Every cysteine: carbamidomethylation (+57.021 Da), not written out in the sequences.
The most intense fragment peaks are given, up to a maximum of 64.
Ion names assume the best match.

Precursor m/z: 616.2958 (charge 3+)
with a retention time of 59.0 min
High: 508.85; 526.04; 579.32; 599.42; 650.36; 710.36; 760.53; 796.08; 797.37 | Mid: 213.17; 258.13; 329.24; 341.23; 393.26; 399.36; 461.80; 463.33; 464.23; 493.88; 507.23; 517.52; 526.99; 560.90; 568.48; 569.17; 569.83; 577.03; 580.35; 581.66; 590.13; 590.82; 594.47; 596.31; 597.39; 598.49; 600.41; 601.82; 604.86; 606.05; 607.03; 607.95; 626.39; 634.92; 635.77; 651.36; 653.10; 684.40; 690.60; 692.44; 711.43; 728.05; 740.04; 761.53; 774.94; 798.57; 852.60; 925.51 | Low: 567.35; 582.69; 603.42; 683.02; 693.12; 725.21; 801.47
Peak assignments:
y3	393.26
y7++	399.36
b7++	461.80
y8++	463.33
y4	464.23
b8++	526.04
y10++	569.17
y5	579.32
y5 13C	580.35
b4	596.31
b9++	599.42
b10++	634.92
y6	650.36
y6 13C	651.36
b5	710.36
b5 13C	711.43
b12++	728.05
y7	797.37
y7 13C	798.57
b13++	801.47
y8	925.51
Match: RFYENPDQFADAFAR - very high, 99%
PTMs: none
Calculated mass: 1845.8434 Da
Bonds covered: 9 of 14
Precursor neutral mass: 1845.866 Da

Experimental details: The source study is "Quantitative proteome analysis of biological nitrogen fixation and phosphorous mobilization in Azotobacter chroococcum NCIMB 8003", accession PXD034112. Digestion of the proteins employed trypsin. Instrument: Orbitrap Fusion (fragmentation by CID). Fragment tolerance: 0.5 m/z.